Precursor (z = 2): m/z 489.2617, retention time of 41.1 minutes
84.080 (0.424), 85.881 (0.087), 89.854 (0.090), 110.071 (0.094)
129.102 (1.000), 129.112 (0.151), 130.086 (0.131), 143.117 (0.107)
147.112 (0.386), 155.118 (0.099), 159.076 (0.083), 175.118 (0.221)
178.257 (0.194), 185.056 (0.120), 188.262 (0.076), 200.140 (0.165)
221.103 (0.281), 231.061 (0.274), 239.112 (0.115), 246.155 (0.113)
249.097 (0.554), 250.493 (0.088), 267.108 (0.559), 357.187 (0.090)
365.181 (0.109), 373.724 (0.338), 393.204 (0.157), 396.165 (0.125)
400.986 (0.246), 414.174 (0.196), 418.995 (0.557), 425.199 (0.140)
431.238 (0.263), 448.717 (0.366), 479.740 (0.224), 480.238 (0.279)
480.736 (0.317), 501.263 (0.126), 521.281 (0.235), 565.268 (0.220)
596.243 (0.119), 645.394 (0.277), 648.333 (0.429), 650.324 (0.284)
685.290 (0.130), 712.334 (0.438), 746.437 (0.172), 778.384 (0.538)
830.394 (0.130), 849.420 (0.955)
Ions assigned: {"84.080": "Imm-K-NH3", "129.112": "Imm-R", "175.118": "y1+", "200.140": "b2+", "246.155": "y2+", "357.187": "y3-NH3+", "393.204": "b7-H2O++", "521.281": "y4+", "650.324": "y5+", "778.384": "y6+", "849.420": "y7+"}
Candidate: KAQEFQAR, firm, 99%
Mods: none
Error: -0.2 ppm
Share of listed intensity explained: 26%
Backbone bonds with an ion: 6 of 7
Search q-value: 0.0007
Order not fixed by the main ion series: F5-Q6

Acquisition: Experimental condition: organism: Saccharomyces cerevisiae. The proteins had been digested by trypsin. Method used for fragmentation: HCD.